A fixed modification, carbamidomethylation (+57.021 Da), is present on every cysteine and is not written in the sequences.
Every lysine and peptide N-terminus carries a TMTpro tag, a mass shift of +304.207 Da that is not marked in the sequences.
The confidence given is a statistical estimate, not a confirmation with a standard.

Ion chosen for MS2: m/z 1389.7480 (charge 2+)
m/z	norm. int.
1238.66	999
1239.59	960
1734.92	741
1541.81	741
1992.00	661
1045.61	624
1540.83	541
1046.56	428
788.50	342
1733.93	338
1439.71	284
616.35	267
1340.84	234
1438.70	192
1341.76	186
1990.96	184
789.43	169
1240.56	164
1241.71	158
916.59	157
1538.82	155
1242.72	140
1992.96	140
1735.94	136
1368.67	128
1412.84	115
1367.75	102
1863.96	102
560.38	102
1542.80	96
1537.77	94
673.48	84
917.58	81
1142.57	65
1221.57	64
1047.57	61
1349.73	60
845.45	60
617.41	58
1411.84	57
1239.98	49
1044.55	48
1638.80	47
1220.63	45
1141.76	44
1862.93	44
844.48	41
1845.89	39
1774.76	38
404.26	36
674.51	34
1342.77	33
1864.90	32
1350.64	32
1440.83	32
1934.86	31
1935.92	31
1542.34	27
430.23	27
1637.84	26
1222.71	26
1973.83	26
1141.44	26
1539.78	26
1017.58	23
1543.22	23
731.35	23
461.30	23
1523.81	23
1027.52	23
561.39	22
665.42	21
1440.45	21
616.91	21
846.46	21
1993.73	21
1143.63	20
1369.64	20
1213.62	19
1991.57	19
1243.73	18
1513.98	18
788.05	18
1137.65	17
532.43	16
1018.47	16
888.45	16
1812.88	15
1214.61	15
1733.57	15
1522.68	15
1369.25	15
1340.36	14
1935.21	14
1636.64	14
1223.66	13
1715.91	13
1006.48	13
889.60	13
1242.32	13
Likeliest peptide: VGVLDGAEPVVAEPPAEIDGEALAR
Estimated confidence: confident, 99%
Other contenders: none in contention
Modified residues: only the fixed ones
Calculated mass: 2777.4772 Da
Precursor error: +1.5 ppm
Order taken from the database: A16-E17, G20-E21, A22-R25
Peak assignments: 430.23 is y4+, 616.35 is y6+, 731.35 is y7+, 844.48 is y8+, 1044.55 is y10+, 1141.76 is y11+, 1238.66 is y12+, 1367.75 is y13+, 1438.70 is y14+, 1537.77 is y15+, 1733.93 is y17+, 1862.93 is y18+, 1990.96 is y20+, 404.26 is b1+, 461.30 is b2+, 560.38 is b3+, 673.48 is b4+, 788.50 is b5+, 845.45 is b6+, 916.59 is b7+, 1045.61 is b8+, 1142.57 is b9+, 1241.71 is b10+, 1340.84 is b11+, 1411.84 is b12+, 1540.83 is b13+, 1637.84 is b14+, 1734.92 is b15+, 1220.63 is y12-H2O+, 1221.57 is y12-NH3+, 1349.73 is y13-H2O+, 1715.91 is y17-H2O+, 1845.89 is y18-NH3+, 1523.81 is b13-NH3+, 532.43 is a3+, 1017.58 is a8+, 561.39 is b3+ 13C, 674.51 is b4+ 13C, 789.43 is b5+ 13C, 846.46 is b6+ 13C, 917.58 is b7+ 13C, 1046.56 is b8+ 13C, 1143.63 is b9+ 13C, 1222.71 is y12-NH3+ 13C, 1239.59 is y12+ 13C, 1341.76 is b11+ 13C, 1735.94 is b15+ 13C

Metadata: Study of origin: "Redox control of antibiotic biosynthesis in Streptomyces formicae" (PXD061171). The sample was sourced from Streptomyces formicae. Conditions of this sample: material: whole-cell biomass; medium: SFM agar; time: 5 days growth. Digestion was done with trypsin. MS2 spectra: CID, acquired on Orbitrap Eclipse. The fragment scans are low resolution (about ±0.5 m/z).